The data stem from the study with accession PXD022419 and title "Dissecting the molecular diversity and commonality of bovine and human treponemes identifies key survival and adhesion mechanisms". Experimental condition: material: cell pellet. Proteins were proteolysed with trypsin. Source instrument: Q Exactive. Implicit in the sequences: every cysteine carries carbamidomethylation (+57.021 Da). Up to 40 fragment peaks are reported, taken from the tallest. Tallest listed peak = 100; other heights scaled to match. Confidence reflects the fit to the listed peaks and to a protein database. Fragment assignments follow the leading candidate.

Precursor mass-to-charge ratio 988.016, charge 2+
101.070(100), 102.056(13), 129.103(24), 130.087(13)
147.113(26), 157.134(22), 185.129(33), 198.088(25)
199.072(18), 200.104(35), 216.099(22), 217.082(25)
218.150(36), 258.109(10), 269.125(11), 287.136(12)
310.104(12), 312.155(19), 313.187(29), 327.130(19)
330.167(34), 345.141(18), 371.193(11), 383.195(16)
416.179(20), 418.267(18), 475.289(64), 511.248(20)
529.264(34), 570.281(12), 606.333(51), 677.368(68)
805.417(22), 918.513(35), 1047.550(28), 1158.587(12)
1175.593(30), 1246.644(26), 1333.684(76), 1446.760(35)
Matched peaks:
- 101.070: Imm-Q
- 102.056: Imm-E
- 129.103: y1-H2O
- 130.087: y1-NH3
- 147.113: y1
- 157.134: a2
- 185.129: b2
- 198.088: internal QS-H2O
- 199.072: internal SE-H2O
- 200.104: internal AQ
- 216.099: internal QS
- 217.082: internal SE
- 218.150: y2
- 258.109: internal QE
- 269.125: internal AQS-H2O
- 287.136: internal AQS
- 312.155: internal SEL-H2O
- 313.187: b3
- 327.130: internal QSE-H2O
- 330.167: internal SEL
- 345.141: internal QSE
- 371.193: internal QEL
- 383.195: b4-NH3
- 416.179: internal AQSE
- 418.267: y4
- 475.289: y5
- 511.248: b5-H2O
- 529.264: b5
- 606.333: y6
- 677.368: y7
- 805.417: y8
- 918.513: y9
- 1047.550: y10
- 1158.587: y11-NH3
- 1175.593: y11
- 1246.644: y12
- 1333.684: y13
- 1446.760: y14
Proposed peptides: {"LAQSELSAQELQAMGSIAK": "very high, 99%"}
Elemental formula: C83H143N23O30S